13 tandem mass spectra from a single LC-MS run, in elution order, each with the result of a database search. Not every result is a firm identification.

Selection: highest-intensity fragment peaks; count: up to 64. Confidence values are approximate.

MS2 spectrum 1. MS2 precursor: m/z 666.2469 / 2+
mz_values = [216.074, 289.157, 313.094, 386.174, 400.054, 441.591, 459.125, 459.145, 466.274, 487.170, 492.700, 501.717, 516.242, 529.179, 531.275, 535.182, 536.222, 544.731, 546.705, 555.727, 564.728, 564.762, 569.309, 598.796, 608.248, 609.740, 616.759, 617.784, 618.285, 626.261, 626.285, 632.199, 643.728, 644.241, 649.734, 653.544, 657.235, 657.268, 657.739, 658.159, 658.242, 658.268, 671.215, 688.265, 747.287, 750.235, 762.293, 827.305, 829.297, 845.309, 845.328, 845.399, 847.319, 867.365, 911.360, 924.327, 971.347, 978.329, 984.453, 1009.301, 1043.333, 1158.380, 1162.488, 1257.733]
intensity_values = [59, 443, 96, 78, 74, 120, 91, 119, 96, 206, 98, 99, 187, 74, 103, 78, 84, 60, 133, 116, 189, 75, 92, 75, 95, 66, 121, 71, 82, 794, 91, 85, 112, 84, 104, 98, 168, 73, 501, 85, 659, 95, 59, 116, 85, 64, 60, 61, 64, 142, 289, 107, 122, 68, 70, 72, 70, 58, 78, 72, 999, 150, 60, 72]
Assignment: Y[Phospho]SRPY[Phospho]TDNR 0.60 or Y[Phospho]SRPYT[Phospho]DNR 0.30
Protein: Histone-lysine N-methyltransferase SETD2 (SETD2, Q9BYW2)
Ions assigned, taking the likeliest candidate: 289.157: y2, 386.174: y3-H2O, 487.170: b3, 492.700: y7-NH3^2+, 536.222: y8-NH3^2+, 544.731: y8^2+, 657.235: precursor-H2O^2+, 657.739: precursor-NH3^2+, 658.242: precursor-NH3^2+ isotope, 827.305: y6-H2O, 845.328: y6, 1043.333: b7

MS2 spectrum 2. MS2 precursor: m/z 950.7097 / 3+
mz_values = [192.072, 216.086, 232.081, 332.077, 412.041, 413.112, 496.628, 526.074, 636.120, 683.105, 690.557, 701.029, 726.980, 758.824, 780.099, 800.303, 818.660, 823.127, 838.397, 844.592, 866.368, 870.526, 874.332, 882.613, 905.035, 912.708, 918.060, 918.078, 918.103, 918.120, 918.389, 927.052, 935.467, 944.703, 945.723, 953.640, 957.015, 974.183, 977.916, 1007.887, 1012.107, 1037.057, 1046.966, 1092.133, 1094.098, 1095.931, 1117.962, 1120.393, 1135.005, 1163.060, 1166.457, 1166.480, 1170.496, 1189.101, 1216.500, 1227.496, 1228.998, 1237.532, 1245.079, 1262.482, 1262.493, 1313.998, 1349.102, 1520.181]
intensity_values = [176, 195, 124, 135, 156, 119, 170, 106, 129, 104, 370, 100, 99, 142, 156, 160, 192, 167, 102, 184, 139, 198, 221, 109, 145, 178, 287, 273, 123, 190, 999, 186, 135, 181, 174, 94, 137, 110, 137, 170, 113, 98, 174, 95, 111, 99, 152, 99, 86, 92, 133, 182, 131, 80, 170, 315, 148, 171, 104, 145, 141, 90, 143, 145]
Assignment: TKS[Phospho]PPASSAASADQHSQS[Phospho]GSSSDNTER 0.05 or T[Phospho]KSPPASSAASADQHSQS[Phospho]GSSSDNTER 0.05 or TKS[Phospho]PPASSAASADQHSQSGS[Phospho]SSDNTER 0.05 or T[Phospho]KSPPASSAASADQHSQSGS[Phospho]SSDNTER 0.05
Ions assigned, taking the likeliest candidate: 758.824: b15^2+, 800.303: y14^2+, 818.660: y24^3+, 866.368: b17^2+, 874.332: y25^3+, 918.060: precursor-H3PO4^3+, 944.703: precursor-H2O^3+, 1007.887: y19^2+, 1227.496: y24^2+

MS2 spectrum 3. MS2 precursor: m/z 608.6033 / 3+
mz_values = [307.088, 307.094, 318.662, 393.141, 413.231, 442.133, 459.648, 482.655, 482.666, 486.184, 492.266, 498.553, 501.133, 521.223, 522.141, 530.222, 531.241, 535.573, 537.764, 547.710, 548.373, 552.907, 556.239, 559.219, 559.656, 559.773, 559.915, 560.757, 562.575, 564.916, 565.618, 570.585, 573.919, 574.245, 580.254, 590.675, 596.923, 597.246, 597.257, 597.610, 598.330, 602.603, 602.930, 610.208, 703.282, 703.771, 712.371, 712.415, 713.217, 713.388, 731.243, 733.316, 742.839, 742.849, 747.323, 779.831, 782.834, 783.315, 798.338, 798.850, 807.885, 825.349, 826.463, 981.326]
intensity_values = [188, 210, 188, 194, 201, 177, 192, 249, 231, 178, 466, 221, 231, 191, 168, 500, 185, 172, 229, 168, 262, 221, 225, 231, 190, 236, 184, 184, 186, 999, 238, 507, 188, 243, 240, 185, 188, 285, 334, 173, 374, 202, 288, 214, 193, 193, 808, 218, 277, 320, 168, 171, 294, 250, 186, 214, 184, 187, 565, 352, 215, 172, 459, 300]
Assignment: NPEEY[Phospho]QGTLNSHLNK 0.90
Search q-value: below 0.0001
Protein: Inhibitor of Bruton tyrosine kinase (IBTK, Q9P2D0)
Stretches of unproven order: P2-Y5, G7-T8, S11-K15
Ions assigned: 413.231: y7^2+, 492.266: y9^2+, 501.133: internal EY[Phospho]Q, 570.585: y14^3+, 598.330: y5, 602.603: precursor-H2O^3+, 602.930: precursor-NH3^3+, 712.371: y6, 713.217: b5, 798.338: y13-NH3^2+, 981.326: b8-H2O

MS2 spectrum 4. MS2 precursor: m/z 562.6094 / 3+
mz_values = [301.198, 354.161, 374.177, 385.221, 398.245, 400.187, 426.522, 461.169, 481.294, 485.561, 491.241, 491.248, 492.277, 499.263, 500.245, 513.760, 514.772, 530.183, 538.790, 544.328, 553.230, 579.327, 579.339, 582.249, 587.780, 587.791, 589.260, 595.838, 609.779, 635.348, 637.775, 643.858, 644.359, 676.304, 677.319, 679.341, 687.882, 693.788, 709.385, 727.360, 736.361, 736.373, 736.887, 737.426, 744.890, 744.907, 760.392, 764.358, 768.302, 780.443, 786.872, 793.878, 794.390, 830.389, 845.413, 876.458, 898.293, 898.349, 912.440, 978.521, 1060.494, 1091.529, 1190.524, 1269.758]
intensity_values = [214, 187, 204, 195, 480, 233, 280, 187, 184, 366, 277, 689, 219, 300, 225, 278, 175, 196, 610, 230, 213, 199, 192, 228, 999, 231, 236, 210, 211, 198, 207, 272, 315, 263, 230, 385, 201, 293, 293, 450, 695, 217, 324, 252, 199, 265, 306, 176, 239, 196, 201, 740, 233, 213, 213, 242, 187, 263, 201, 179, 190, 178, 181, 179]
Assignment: VDSPLPSDKAPT[Phospho]PPGK 0.90
Protein: Transmembrane protein 115 (TMEM115, Q12893)
Stretches of unproven order: S3-L5, P6-K9, P11-T12, P13-K16
Ions assigned: 374.177: y7^2+, 398.245: y4, 491.248: y14^3+, 538.790: y11-H3PO4^2+, 587.780: y11^2+, 643.858: y13-H3PO4^2+, 644.359: y13-H3PO4^2+ isotope, 676.304: y6, 727.360: y14-H2O^2+, 736.361: y14^2+, 744.890: y15-H3PO4^2+, 793.878: y15^2+

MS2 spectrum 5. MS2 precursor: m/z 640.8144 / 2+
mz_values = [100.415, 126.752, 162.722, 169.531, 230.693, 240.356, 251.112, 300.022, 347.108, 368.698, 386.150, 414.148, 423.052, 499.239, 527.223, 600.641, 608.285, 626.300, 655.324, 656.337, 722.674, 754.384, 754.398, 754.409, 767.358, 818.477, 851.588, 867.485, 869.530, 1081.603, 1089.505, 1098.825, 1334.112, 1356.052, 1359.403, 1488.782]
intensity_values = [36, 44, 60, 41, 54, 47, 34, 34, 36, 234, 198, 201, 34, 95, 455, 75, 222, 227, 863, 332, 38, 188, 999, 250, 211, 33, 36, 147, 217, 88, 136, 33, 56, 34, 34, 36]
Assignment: Y[Phospho]GLLVGGAASHR 0.90
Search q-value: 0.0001
Protein: Nicotinate-nucleotide pyrophosphorylase [carboxylating] (QPRT, Q15274)
Stretches of unproven order: Y1-L3, G6-R12
Ions assigned: 368.698: y8-H2O^2+, 386.150: a3, 414.148: b3, 527.223: b4, 608.285: b5-H2O, 626.300: b5, 655.324: y7, 754.398: y8, 867.485: y9

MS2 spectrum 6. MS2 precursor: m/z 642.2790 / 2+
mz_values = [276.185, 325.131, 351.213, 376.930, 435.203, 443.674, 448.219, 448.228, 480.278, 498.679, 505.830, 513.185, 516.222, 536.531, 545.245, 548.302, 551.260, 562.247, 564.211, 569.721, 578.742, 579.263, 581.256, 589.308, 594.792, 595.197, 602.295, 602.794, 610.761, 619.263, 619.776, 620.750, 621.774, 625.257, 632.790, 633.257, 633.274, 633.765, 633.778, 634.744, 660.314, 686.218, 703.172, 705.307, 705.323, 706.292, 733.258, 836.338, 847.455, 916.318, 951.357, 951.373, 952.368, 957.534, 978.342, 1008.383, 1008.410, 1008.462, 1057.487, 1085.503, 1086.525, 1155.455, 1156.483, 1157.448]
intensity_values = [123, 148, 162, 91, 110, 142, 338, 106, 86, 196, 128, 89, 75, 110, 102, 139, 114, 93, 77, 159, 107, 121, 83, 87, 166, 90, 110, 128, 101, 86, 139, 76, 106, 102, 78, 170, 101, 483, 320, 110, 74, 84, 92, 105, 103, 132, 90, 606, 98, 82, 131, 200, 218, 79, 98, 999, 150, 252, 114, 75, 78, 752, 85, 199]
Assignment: KFGDMSY[Phospho]SIR 0.99
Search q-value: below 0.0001
Protein: Tumor protein D53 (TPD52L1, Q16890)
Stretches of unproven order: S6-S8, I9-R10
Ions assigned: 325.131: b6-NH3^2+, 448.219: b4, 498.679: b8^2+, 569.721: y9-NH3^2+, 579.263: b5, 633.274: precursor-H2O^2+, 633.765: precursor-NH3^2+, 705.307: y5, 836.338: y6, 951.357: y7, 978.342: b8-H2O, 1008.383: y8, 1155.455: y9

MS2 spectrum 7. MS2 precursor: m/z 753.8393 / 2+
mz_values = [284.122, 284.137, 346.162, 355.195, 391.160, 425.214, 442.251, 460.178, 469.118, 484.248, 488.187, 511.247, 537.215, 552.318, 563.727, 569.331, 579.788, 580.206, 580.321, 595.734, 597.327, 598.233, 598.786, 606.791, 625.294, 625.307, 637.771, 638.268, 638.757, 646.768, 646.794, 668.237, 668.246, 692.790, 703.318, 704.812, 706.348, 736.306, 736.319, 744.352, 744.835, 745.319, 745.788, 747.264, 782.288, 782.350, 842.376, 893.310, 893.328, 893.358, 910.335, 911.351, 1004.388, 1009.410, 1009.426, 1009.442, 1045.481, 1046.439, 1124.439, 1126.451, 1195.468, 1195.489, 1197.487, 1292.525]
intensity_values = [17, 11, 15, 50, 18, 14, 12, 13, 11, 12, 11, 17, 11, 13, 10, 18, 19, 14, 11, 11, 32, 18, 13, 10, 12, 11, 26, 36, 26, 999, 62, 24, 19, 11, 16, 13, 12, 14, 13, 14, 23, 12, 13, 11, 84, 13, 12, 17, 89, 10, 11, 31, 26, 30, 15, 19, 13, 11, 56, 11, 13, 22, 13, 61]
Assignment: TLPADVQNY[Phospho]YSR 0.90 or TLPADVQNYY[Phospho]SR 0.05
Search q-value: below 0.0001
Protein: Protein SCAF11 (SCAF11, Q99590)
Stretches of unproven order: Y10-R12
Ions assigned, taking the likeliest candidate: 284.122: internal PAD, 425.214: y3, 511.247: internal PADVQ, 569.331: a6, 597.327: b6, 598.233: y9^2+, 625.294: internal PADVQN, 637.771: y10-H2O^2+, 638.268: y10-NH3^2+, 646.768: y10^2+, 668.246: y4, 703.318: y11^2+, 744.835: precursor-H2O^2+, 745.319: precursor-NH3^2+, 782.288: y5, 893.328: y6-NH3, 910.335: y6, 1009.410: y7, 1124.439: y8, 1195.468: y9, 1292.525: y10

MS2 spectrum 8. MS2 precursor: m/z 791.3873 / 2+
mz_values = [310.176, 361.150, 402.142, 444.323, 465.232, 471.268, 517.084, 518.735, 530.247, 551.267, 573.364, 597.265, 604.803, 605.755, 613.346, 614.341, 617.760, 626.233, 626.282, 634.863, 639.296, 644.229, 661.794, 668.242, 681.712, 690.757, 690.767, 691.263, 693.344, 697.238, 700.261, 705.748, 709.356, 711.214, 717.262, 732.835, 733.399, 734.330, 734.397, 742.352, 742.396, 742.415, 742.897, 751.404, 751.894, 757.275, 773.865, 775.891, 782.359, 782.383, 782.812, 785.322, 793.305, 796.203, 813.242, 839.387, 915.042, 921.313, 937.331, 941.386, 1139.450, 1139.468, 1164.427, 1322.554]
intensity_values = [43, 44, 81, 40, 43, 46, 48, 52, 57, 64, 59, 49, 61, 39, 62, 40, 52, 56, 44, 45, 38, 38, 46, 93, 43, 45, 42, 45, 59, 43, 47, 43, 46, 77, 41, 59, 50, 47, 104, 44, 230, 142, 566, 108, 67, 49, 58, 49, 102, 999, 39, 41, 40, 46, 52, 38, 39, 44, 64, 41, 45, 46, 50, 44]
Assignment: ES[Phospho]QRSGNVAELALK 0.50 or ESQRS[Phospho]GNVAELALK 0.40
Protein: Nuclear autoantigenic sperm protein (NASP, P49321)
Ions assigned, taking the likeliest candidate: 444.323: y4, 573.364: y5, 617.760: b11-NH3^2+, 626.282: b11^2+, 634.863: y12-NH3^2+, 661.794: b12^2+, 668.242: b5, 742.396: precursor-H3PO4^2+, 782.383: precursor-H2O^2+, 1322.554: b12

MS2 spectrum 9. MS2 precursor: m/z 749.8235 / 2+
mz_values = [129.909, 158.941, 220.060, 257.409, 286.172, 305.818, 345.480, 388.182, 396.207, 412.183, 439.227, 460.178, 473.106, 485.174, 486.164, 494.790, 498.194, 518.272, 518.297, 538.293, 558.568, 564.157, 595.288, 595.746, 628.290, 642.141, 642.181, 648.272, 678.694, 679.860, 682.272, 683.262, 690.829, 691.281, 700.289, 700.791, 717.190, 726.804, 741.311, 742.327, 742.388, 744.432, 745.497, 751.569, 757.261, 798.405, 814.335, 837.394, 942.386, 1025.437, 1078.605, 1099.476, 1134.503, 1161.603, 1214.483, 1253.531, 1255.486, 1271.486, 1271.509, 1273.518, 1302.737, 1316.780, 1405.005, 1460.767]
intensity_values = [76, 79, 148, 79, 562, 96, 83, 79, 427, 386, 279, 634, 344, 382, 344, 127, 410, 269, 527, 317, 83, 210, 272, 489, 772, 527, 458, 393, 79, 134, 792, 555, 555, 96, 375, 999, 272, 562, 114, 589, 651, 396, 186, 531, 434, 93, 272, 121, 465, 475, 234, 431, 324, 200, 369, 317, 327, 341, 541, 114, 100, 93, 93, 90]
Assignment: VQGDNY[Phospho]GFVTYR 0.99
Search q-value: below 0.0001
Protein: Peroxisome proliferator-activated receptor gamma coactivator-related protein 1 (PPRC1, Q5VV67)
Stretches of unproven order: N5-Y6, G7-F8, T10-R12
Ions assigned: 439.227: y3, 538.293: y4, 691.281: y11-H2O^2+, 700.289: y11^2+, 741.311: precursor-NH3^2+, 742.388: y6, 757.261: b6, 1099.476: y8, 1214.483: y9, 1271.509: y10

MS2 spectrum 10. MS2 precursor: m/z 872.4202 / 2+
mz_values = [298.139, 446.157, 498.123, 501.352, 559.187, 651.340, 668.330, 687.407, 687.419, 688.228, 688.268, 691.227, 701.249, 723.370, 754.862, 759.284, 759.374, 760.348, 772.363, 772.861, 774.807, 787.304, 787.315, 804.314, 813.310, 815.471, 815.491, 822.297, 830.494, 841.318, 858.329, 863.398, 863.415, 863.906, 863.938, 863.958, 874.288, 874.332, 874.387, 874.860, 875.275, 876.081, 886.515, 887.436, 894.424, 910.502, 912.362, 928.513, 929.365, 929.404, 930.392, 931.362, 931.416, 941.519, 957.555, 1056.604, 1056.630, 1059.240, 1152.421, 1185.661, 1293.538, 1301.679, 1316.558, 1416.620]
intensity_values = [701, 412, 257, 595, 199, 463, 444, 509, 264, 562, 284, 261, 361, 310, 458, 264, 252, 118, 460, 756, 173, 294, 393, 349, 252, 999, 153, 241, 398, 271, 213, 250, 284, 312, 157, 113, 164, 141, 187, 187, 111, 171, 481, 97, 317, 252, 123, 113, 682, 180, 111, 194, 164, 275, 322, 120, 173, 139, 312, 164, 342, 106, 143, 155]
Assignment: SLY[Phospho]DEVAAQGEVVRK 0.99
Protein: Bifunctional glutamate/proline--tRNA ligase (EPRS1, P07814)
Stretches of unproven order: S1-L2, Y3-D4, G10-E11, V12-K15
Ions assigned: 501.352: y4, 559.187: b4, 687.419: y6, 688.228: b5, 772.363: y13^2+, 772.861: y13^2+ isotope, 787.304: b6, 815.471: y7, 858.329: b7, 863.415: precursor-H2O^2+, 863.906: precursor-NH3^2+, 886.515: y8, 929.365: b8, 957.555: y9, 1056.604: y10, 1185.661: y11

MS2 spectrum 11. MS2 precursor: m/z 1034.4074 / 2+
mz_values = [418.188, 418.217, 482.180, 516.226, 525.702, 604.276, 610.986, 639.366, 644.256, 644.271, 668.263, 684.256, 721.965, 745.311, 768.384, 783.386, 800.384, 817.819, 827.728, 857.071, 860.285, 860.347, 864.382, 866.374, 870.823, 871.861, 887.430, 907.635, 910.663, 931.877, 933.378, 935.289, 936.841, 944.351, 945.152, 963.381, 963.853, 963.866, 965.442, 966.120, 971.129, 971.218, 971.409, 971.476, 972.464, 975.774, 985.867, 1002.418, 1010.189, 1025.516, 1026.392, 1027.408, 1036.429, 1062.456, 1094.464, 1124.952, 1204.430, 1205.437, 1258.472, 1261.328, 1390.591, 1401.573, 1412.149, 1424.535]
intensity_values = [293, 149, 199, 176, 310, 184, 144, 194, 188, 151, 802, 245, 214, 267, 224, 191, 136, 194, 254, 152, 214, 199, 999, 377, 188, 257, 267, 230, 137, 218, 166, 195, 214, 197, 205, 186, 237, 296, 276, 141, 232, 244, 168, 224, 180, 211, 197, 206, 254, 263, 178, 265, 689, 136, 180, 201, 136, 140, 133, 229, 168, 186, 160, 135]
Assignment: AAWGEETDY[Phospho]TPVWC[Carbamidomethyl]M[Oxidation]R 0.90
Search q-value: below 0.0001
Protein: Uroporphyrinogen decarboxylase (UROD, P06132)
Stretches of unproven order: W3-E6, P11-V12, C14-R16
Ions assigned: 418.188: y3-CH4SO, 482.180: y3, 644.271: b6, 668.263: y4, 745.311: b7, 800.384: y6-CH4SO, 860.347: b8, 864.382: y6, 963.381: y14^2+, 965.442: y7, 1204.430: b10, 1205.437: b10 isotope, 1424.535: y10

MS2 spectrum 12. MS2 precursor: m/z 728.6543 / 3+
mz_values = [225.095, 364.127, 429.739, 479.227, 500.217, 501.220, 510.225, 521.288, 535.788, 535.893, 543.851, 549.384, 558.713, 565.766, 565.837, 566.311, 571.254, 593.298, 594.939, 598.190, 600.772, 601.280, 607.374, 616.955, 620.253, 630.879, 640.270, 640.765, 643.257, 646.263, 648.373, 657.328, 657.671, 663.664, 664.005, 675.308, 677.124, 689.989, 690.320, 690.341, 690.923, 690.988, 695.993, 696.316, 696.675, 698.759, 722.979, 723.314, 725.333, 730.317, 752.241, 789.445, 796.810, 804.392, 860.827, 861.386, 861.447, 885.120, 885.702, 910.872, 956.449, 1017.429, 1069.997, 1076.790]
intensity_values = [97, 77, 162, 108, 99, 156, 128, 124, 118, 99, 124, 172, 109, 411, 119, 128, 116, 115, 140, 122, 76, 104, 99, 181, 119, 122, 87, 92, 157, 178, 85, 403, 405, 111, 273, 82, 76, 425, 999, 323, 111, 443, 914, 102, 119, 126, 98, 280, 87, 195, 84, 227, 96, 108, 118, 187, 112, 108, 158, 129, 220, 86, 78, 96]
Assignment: THDHQLES[Phospho]SLS[Phospho]PVEVFAK 0.45 or THDHQLESS[Phospho]LS[Phospho]PVEVFAK 0.40 or T[Phospho]HDHQLESSLS[Phospho]PVEVFAK 0.05
Protein: Kinetochore-associated protein DSN1 homolog (DSN1, Q9H410)
Ions assigned, taking the likeliest candidate: 364.127: internal S[Phospho]PV, 429.739: y8-H3PO4^2+, 565.766: b10-H3PO4^2+, 695.993: precursor-H3PO4^3+, 722.979: precursor-NH3^3+, 789.445: y7, 860.827: b14^2+, 861.386: b7, 956.449: y8, 1017.429: b9-H3PO4

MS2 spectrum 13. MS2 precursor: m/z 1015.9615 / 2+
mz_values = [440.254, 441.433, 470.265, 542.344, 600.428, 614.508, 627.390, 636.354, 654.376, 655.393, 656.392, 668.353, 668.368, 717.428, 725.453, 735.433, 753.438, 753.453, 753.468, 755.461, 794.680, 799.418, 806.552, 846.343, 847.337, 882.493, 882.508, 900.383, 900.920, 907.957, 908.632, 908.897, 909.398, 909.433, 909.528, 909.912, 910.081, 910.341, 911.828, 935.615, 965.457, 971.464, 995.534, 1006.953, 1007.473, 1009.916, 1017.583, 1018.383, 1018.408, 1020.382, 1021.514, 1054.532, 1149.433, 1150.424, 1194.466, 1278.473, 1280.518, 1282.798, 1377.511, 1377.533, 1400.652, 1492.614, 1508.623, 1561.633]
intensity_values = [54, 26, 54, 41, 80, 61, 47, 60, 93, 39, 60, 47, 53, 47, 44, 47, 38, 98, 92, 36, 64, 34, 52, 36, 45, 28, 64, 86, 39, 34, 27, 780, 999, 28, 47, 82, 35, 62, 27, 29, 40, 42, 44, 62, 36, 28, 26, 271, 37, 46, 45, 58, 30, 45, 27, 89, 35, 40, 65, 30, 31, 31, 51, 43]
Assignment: TIPGTALVEMGDEY[Phospho]AVER 0.90
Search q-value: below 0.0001
Protein: Heterogeneous nuclear ribonucleoprotein L-like (HNRNPLL, Q8WVV9)
Stretches of unproven order: T1-I2, P3-T5, A6-L7, G11-D12, E13-R18
Ions assigned: 440.254: internal PGTAL, 470.265: b5, 654.376: b7, 725.453: a8, 735.433: b8-H2O, 753.453: b8, 846.343: y6, 882.493: b9, 900.383: y16-NH3^2+, 908.897: y16^2+, 909.398: y16^2+ isotope, 995.534: b10-H2O, 1006.953: precursor-H2O^2+, 1018.383: y8, 1149.433: y9, 1278.473: y10, 1377.533: y11

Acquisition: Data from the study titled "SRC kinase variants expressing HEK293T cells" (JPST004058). The sample analysed here came from Homo sapiens. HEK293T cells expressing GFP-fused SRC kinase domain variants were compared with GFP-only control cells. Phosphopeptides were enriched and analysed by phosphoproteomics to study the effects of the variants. Sample details: strain: HEK293T; material: cell lysate; extract: TiO2 phosphopeptide enrichment. Enzyme used for proteolysis: trypsin.